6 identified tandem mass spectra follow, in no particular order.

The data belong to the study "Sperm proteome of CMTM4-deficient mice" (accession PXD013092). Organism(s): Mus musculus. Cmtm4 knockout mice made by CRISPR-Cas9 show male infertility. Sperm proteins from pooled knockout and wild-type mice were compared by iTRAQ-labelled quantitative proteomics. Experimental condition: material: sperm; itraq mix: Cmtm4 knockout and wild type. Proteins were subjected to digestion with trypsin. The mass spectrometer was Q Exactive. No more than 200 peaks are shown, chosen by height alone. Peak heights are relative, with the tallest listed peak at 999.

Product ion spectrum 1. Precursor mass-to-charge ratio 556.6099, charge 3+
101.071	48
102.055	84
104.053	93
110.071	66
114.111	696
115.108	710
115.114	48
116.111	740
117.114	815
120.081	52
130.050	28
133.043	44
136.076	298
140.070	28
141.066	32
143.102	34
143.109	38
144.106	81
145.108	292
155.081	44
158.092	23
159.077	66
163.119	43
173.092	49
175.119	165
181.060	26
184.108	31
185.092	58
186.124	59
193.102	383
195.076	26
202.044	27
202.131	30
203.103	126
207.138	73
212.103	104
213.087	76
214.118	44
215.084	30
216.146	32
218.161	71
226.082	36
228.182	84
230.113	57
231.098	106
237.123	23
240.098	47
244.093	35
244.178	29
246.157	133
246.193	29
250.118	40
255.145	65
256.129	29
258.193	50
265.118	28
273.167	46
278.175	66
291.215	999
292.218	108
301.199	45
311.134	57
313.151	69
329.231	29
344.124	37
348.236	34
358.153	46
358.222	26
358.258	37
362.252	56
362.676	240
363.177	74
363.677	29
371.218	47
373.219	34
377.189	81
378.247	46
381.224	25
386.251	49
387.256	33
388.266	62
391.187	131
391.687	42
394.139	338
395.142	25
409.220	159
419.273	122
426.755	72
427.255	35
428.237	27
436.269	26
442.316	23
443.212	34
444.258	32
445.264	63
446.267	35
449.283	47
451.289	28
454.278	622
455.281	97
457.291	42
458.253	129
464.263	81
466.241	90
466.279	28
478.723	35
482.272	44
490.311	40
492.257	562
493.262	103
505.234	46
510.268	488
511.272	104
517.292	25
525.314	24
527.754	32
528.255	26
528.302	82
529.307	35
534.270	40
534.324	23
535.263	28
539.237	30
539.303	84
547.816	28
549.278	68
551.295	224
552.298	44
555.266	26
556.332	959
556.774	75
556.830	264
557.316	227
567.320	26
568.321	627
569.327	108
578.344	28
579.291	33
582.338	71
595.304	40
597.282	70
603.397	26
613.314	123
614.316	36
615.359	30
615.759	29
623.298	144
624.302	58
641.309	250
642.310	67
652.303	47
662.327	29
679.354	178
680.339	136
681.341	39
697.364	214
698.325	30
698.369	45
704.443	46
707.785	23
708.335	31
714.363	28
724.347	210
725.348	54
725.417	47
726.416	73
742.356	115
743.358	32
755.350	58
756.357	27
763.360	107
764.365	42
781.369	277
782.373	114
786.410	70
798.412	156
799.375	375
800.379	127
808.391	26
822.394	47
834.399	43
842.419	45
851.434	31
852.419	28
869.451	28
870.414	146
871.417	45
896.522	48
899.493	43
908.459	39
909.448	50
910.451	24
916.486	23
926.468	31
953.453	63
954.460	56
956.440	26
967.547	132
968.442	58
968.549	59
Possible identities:
1) [iTRAQ4plex]-TYTMTGATENYK[iTRAQ4plex] (0.99)
Error: -2.2 ppm | Backbone bonds with an ion: 11 of 11 | Species: Mus musculus | Observed mass: 1666.808 Da
What each peak is: 102.055 = imm. E, 104.053 = imm. M, 114.111 = tag reporter, 115.108 = tag reporter, 115.114 = tag reporter, 116.111 = tag reporter, 117.114 = tag reporter, 136.076 = imm. Y, 141.066 = int. TG-H2O, 145.108 = whole tag, 155.081 = int. AT-H2O, 159.077 = int. TG, 173.092 = int. AT, 203.103 = int. TE-CO, 212.103 = int. TGA-H2O, 213.087 = int. TE-H2O, 218.161 = a(1), 226.082 = int. EN-H2O, 230.113 = int. TGA, 231.098 = int. TE, 237.123 = int. YT-CO, 244.093 = int. EN, 246.157 = b(1), 265.118 = int. YT, 291.215 = y(1), 292.218 = y(1) iso1, 381.224 = a(2), 409.220 = b(2), 436.269 = y(2)-H2O, 454.278 = y(2), 455.281 = y(2) iso1, 482.272 = a(3), 492.257 = b(3)-H2O, 493.262 = b(3)-H2O iso1, 510.268 = b(3), 511.272 = b(3) iso1, 551.295 = y(3)-NH3, 552.298 = y(3)-NH3 iso1, 568.321 = y(3), 569.327 = y(3) iso1, 613.314 = a(4), 614.316 = a(4) iso1, 623.298 = b(4)-H2O, 624.302 = b(4)-H2O iso1, 641.309 = b(4), 642.310 = b(4) iso1, 679.354 = y(4)-H2O, 680.339 = y(4)-NH3, 681.341 = y(4)-NH3 iso1, 697.364 = y(4), 698.369 = y(4) iso1, 714.363 = a(5), 724.347 = b(5)-H2O, 725.348 = b(5)-H2O iso1, 742.356 = b(5), 743.358 = b(5) iso1, 781.369 = b(6)-H2O, 782.373 = b(6)-H2O iso1, 798.412 = y(5), 799.375 = b(6), 800.379 = b(6) iso1, 842.419 = a(7), 851.434 = y(6)-H2O, 869.451 = y(6), 870.414 = b(7), 871.417 = b(7) iso1, 908.459 = y(7)-H2O, 909.448 = y(7)-NH3, 910.451 = y(7)-NH3 iso1, 926.468 = y(7), 953.453 = b(8)-H2O, 954.460 = b(8)-H2O iso1

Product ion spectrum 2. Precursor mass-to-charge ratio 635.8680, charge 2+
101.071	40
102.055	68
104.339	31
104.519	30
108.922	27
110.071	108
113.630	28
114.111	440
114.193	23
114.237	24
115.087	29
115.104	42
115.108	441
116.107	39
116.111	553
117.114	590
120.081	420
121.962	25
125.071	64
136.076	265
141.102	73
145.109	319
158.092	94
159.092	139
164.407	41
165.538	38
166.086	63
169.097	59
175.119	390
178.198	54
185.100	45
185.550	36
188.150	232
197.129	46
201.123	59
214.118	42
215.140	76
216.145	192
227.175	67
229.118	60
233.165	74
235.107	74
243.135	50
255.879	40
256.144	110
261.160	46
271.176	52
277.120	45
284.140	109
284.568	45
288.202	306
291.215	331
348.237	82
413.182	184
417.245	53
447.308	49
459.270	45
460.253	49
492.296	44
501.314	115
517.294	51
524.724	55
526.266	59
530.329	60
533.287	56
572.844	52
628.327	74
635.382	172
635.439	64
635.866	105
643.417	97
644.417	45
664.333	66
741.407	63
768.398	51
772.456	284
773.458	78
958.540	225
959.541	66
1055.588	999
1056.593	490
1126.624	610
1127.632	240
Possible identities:
1) [iTRAQ4plex]-APWELLELR (0.99)
Error: +0.9 ppm | Backbone bonds with an ion: 8 of 8 | Species: Mus musculus | Observed mass: 1269.721 Da
What each peak is: 102.055 = imm. E, 114.111 = tag reporter, 115.104 = tag reporter, 115.108 = tag reporter, 116.107 = tag reporter, 116.111 = tag reporter, 117.114 = tag reporter, 145.109 = whole tag, 158.092 = y(1)-NH3, 159.092 = imm. W, 175.119 = y(1), 188.150 = a(1), 215.140 = int. EL-CO, 216.145 = b(1), 227.175 = int. LL, 243.135 = int. EL, 256.144 = int. PW-CO, 271.176 = y(2)-NH3, 284.140 = int. PW, 288.202 = y(2), 413.182 = int. PWE, 417.245 = y(3), 526.266 = int. PWEL, 530.329 = y(4), 628.327 = b(4), 635.866 = precursor++, 643.417 = y(5), 644.417 = y(5) iso1, 741.407 = b(5), 772.456 = y(6), 773.458 = y(6) iso1, 958.540 = y(7), 959.541 = y(7) iso1, 1055.588 = y(8), 1056.593 = y(8) iso1

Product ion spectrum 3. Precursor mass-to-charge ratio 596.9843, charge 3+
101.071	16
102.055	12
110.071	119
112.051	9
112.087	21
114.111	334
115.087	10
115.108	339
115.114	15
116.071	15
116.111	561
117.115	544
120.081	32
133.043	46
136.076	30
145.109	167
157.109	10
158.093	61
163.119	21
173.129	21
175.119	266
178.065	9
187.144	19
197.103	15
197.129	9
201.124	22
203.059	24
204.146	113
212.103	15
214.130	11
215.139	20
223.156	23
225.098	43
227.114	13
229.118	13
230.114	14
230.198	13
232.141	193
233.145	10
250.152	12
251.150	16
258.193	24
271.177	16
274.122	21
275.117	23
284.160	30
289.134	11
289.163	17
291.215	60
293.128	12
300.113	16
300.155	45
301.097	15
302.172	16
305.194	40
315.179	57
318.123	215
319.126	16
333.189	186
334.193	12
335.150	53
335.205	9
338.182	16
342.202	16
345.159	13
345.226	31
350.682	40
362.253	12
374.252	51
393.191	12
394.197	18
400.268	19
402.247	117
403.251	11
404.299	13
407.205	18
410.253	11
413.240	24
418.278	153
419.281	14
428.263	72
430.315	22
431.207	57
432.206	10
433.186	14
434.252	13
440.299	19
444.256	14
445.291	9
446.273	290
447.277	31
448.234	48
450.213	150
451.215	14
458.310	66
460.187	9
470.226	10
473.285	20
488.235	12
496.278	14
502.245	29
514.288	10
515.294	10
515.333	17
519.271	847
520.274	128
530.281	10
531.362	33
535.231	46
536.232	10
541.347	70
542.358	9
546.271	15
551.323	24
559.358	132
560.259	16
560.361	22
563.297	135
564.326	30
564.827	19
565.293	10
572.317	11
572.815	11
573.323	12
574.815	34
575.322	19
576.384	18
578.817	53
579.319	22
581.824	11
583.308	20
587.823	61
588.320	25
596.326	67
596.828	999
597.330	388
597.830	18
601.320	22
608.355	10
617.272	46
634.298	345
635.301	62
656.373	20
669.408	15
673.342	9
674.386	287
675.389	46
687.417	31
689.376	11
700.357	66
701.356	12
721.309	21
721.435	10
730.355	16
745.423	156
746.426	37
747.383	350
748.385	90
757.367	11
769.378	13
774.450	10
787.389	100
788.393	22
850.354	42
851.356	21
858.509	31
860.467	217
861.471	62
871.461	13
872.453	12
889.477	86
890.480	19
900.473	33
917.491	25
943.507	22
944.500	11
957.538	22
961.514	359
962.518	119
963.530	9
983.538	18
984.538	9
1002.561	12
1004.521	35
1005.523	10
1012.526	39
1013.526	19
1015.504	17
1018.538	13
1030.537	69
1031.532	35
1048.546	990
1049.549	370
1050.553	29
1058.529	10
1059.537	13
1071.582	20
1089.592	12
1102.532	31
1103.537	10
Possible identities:
1) [iTRAQ4plex]-LSLTQSDISHIGSMR (0.99)
Error: -0.6 ppm | Backbone bonds with an ion: 13 of 14 | Observed mass: 1787.931 Da
What each peak is: 101.071 = imm. Q, 110.071 = imm. H, 112.087 = imm. R-NH3, 114.111 = tag reporter, 115.108 = tag reporter, 115.114 = tag reporter, 116.111 = tag reporter, 117.115 = tag reporter, 145.109 = whole tag, 157.109 = y(1)-H2O, 158.093 = y(1)-NH3, 175.119 = y(1), 230.198 = a(1), 258.193 = b(1), 289.134 = y(2)-NH3, 345.226 = b(2), 350.682 = y(6)++, 393.191 = y(3), 394.197 = y(7)++, 430.315 = a(3), 432.206 = y(4)-H2O, 433.186 = y(4)-NH3, 440.299 = b(3)-H2O, 450.213 = y(4), 451.215 = y(4) iso1, 458.310 = b(3), 531.362 = a(4), 541.347 = b(4)-H2O, 546.271 = y(5)-NH3, 559.358 = b(4), 560.361 = b(4) iso1, 563.297 = y(5), 669.408 = b(5)-H2O, 687.417 = b(5), 700.357 = y(6), 701.356 = y(6) iso1, 769.378 = y(7)-H2O, 774.450 = b(6), 787.389 = y(7), 788.393 = y(7) iso1, 871.461 = b(7)-H2O, 872.453 = b(7)-NH3, 889.477 = b(7), 890.480 = b(7) iso1, 900.473 = y(8), 1002.561 = b(8), 1015.504 = y(9), 1071.582 = b(9)-H2O, 1089.592 = b(9), 1102.532 = y(10), 1103.537 = y(10) iso1

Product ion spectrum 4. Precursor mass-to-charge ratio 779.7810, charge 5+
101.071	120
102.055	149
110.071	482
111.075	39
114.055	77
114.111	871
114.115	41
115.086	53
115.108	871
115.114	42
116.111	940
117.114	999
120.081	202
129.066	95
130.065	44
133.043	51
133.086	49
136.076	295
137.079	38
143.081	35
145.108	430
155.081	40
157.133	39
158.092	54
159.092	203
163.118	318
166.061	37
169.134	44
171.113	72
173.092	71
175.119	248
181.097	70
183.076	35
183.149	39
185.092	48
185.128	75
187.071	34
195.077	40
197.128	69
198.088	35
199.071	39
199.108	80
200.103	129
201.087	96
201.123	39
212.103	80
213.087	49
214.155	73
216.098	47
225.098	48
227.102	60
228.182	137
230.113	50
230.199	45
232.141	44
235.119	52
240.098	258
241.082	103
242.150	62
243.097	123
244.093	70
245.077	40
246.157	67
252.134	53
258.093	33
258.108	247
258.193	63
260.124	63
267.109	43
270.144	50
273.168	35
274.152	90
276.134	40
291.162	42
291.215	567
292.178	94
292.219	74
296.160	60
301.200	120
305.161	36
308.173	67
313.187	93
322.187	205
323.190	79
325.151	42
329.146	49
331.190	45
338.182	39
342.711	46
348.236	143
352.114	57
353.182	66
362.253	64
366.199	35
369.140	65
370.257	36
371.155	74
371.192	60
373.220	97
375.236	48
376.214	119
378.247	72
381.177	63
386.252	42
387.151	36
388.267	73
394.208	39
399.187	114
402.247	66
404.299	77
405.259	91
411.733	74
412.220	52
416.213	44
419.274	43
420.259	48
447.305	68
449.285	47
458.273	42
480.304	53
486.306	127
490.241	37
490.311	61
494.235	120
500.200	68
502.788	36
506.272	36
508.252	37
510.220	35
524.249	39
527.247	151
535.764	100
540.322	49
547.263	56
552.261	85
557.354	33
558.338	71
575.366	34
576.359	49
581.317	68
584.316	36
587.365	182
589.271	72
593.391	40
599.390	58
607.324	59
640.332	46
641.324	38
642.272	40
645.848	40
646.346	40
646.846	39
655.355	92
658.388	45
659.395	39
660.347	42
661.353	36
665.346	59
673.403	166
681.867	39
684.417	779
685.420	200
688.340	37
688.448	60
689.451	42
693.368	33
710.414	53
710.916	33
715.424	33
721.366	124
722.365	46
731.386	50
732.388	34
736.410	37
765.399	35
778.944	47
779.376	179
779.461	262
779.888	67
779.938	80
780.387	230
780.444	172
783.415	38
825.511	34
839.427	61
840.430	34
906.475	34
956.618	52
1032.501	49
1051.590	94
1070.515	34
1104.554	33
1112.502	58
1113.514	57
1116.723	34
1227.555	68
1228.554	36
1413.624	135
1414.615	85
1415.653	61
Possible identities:
1) [Acetyl]-AEQEPTAEQLAQIAAENEEDEHSVNYK[iTRAQ4plex]PPAQK[iTRAQ4plex] (0.90)
Error: -2.9 ppm | Backbone bonds with an ion: 10 of 31 | Species: Mus musculus | Observed mass: 3893.869 Da
What each peak is: 101.071 = imm. Q, 102.055 = imm. E, 110.071 = imm. H, 111.075 = imm. H iso1, 114.111 = tag reporter, 114.115 = tag reporter, 115.108 = tag reporter, 115.114 = tag reporter, 116.111 = tag reporter, 117.114 = tag reporter, 136.076 = imm. Y, 137.079 = imm. Y iso1, 145.108 = whole tag, 243.097 = b(2), 252.134 = int. PTA-H2O, 270.144 = int. PTA, 291.215 = y(1), 292.219 = y(1) iso1, 313.187 = int. QLA, 329.146 = int. AEQ, 342.711 = y(5)++, 353.182 = int. EQL-H2O, 369.140 = int. EQE-H2O, 371.155 = b(3), 371.192 = int. EQL, 387.151 = int. EQE, 394.208 = int. PPAQ, 399.187 = int. EPTA, 402.247 = y(2)-NH3, 419.274 = y(2), 490.311 = y(3), 500.200 = b(4), 527.247 = int. PTAEQ, 587.365 = y(4), 640.332 = int. PTAEQL, 658.388 = y(9)-NH3++, 684.417 = y(5), 685.420 = y(5) iso1, 710.414 = y(10)++, 710.916 = y(10)++ iso1, 956.618 = y(6)

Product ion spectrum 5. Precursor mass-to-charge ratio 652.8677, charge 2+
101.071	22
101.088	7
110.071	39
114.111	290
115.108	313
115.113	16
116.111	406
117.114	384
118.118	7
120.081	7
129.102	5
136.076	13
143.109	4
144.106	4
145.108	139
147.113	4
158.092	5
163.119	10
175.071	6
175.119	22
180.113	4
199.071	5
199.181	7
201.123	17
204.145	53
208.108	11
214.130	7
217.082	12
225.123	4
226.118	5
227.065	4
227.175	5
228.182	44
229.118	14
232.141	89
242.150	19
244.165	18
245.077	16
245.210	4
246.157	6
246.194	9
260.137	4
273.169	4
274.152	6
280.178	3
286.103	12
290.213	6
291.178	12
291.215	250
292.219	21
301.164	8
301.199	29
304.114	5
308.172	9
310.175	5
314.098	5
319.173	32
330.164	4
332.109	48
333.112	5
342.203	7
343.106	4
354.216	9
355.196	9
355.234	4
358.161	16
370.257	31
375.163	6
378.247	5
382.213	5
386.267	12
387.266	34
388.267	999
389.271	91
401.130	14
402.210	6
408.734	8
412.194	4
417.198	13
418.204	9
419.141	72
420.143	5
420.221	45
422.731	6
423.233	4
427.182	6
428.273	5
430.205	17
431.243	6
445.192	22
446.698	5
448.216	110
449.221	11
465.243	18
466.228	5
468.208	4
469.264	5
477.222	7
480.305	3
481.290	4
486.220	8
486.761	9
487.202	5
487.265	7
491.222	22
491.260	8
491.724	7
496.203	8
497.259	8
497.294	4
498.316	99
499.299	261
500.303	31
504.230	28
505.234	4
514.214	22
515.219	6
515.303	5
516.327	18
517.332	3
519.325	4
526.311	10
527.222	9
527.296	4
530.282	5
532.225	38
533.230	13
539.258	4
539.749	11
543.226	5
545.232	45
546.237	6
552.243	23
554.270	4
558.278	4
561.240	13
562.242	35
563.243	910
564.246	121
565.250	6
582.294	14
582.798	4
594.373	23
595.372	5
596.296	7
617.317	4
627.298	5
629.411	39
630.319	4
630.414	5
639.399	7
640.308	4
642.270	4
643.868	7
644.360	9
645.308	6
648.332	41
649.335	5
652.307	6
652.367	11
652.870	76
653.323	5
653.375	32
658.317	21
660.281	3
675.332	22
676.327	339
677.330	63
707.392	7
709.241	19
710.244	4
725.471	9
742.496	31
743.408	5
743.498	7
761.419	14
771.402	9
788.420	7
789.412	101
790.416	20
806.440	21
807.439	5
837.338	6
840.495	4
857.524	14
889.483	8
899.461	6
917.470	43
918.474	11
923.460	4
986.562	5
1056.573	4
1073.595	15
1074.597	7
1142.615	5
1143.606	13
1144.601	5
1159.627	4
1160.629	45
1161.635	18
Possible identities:
1) [iTRAQ4plex]-SSEDIIQPK[iTRAQ4plex] (0.99)
Error: -1.4 ppm | Backbone bonds with an ion: 8 of 8 | Species: Mus musculus | Observed mass: 1303.721 Da
What each peak is: 101.071 = imm. Q, 114.111 = tag reporter, 115.108 = tag reporter, 115.113 = tag reporter, 116.111 = tag reporter, 117.114 = tag reporter, 118.118 = tag reporter iso1, 145.108 = whole tag, 199.071 = int. SE-H2O, 199.181 = int. II-CO, 201.123 = int. DI-CO, 204.145 = a(1), 217.082 = int. SE, 226.118 = int. QP, 227.065 = int. ED-H2O, 227.175 = int. II, 229.118 = int. DI, 232.141 = b(1), 242.150 = int. IQ, 245.077 = int. ED, 291.178 = a(2), 291.215 = y(1), 292.219 = y(1) iso1, 301.164 = b(2)-H2O, 314.098 = int. SED-H2O, 319.173 = b(2), 332.109 = int. SED, 333.112 = int. SED iso1, 342.203 = int. DII, 355.234 = int. IIQ, 358.161 = int. EDI, 370.257 = y(2)-H2O, 388.267 = y(2), 389.271 = y(2) iso1, 420.221 = a(3), 430.205 = b(3)-H2O, 445.192 = int. SEDI, 448.216 = b(3), 449.221 = b(3) iso1, 498.316 = y(3)-H2O, 499.299 = y(3)-NH3, 500.303 = y(3)-NH3 iso1, 516.327 = y(3), 517.332 = y(3) iso1, 545.232 = b(4)-H2O, 546.237 = b(4)-H2O iso1, 563.243 = b(4), 564.246 = b(4) iso1, 565.250 = b(4) iso2, 629.411 = y(4), 630.414 = y(4) iso1, 643.868 = precursor-H2O++, 644.360 = precursor-NH3++, 648.332 = a(5), 649.335 = a(5) iso1, 652.870 = precursor++, 653.375 = precursor++ iso1, 658.317 = b(5)-H2O, 676.327 = b(5), 677.330 = b(5) iso1, 725.471 = y(5)-NH3, 742.496 = y(5), 743.498 = y(5) iso1, 761.419 = a(6), 771.402 = b(6)-H2O, 789.412 = b(6), 790.416 = b(6) iso1, 840.495 = y(6)-NH3, 857.524 = y(6), 899.461 = b(7)-H2O, 917.470 = b(7), 918.474 = b(7) iso1, 986.562 = y(7), 1056.573 = y(8)-NH3, 1073.595 = y(8), 1074.597 = y(8) iso1

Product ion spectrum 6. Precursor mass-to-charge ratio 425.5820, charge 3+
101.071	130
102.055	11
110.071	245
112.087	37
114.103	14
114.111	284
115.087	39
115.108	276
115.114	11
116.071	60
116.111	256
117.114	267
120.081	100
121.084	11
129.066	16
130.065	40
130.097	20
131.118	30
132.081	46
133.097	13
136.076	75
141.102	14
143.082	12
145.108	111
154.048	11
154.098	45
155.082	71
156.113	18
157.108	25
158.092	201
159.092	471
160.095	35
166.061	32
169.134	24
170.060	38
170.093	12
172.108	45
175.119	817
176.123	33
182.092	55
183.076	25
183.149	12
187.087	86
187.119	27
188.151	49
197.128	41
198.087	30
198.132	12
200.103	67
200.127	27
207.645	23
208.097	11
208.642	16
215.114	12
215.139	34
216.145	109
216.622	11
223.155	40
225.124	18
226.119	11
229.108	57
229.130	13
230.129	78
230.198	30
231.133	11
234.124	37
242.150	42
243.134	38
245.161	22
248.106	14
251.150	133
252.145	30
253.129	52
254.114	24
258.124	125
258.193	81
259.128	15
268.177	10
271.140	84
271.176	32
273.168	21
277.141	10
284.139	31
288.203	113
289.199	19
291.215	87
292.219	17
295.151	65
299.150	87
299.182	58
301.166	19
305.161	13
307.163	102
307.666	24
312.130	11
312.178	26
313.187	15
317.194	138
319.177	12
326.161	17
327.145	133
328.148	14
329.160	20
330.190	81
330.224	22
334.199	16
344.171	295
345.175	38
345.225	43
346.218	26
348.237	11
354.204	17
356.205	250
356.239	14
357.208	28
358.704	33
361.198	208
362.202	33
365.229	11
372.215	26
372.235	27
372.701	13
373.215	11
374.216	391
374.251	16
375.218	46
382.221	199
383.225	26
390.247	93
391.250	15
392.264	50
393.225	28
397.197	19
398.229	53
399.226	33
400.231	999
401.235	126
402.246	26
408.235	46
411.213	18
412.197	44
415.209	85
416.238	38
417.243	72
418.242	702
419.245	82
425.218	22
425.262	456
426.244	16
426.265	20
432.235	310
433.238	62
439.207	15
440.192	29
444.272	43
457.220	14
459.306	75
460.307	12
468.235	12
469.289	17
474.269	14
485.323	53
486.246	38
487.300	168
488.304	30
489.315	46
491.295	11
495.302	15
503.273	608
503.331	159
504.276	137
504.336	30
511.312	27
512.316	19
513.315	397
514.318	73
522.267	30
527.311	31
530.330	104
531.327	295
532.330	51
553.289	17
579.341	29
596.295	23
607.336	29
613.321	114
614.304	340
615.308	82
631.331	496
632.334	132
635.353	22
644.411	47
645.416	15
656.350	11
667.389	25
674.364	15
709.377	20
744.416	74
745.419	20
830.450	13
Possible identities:
1) [iTRAQ4plex]-ATTIIQAAWR (0.99)
Error: -1.8 ppm | Backbone bonds with an ion: 9 of 9 | Species: Mus musculus | Observed mass: 1273.724 Da
What each peak is: 101.071 = imm. Q, 112.087 = imm. R-NH3, 114.103 = tag reporter, 114.111 = tag reporter, 115.087 = int. AA-CO, 115.108 = tag reporter, 115.114 = tag reporter, 116.111 = tag reporter, 117.114 = tag reporter, 143.082 = int. AA, 145.108 = whole tag, 157.108 = y(1)-H2O, 158.092 = y(1)-NH3, 159.092 = imm. W, 160.095 = imm. W iso1, 172.108 = int. QA-CO, 175.119 = y(1), 176.123 = y(1) iso1, 188.151 = a(1), 197.128 = int. TI-H2O, 198.132 = int. TI-H2O iso1, 200.103 = int. QA, 215.139 = int. TI, 216.145 = b(1), 216.622 = y(3)++, 230.129 = int. AW-CO, 231.133 = int. AW-CO iso1, 242.150 = int. IQ, 258.124 = int. AW, 259.128 = int. AW iso1, 271.140 = int. QAA, 289.199 = a(2), 299.182 = b(2)-H2O, 313.187 = int. IQA, 317.194 = b(2), 329.160 = int. AAW, 344.171 = y(2)-NH3, 345.175 = y(2)-NH3 iso1, 361.198 = y(2), 362.202 = y(2) iso1, 390.247 = a(3), 391.250 = a(3) iso1, 400.231 = b(3)-H2O, 401.235 = b(3)-H2O iso1, 415.209 = y(3)-NH3, 418.242 = b(3), 419.245 = b(3) iso1, 432.235 = y(3), 433.238 = y(3) iso1, 457.220 = int. QAAW, 486.246 = y(4)-NH3, 503.273 = y(4), 503.331 = a(4), 504.276 = y(4) iso1, 504.336 = a(4) iso1, 513.315 = b(4)-H2O, 514.318 = b(4)-H2O iso1, 531.327 = b(4), 532.330 = b(4) iso1, 614.304 = y(5)-NH3, 615.308 = y(5)-NH3 iso1, 631.331 = y(5), 632.334 = y(5) iso1, 644.411 = b(5), 645.416 = b(5) iso1, 744.416 = y(6), 745.419 = y(6) iso1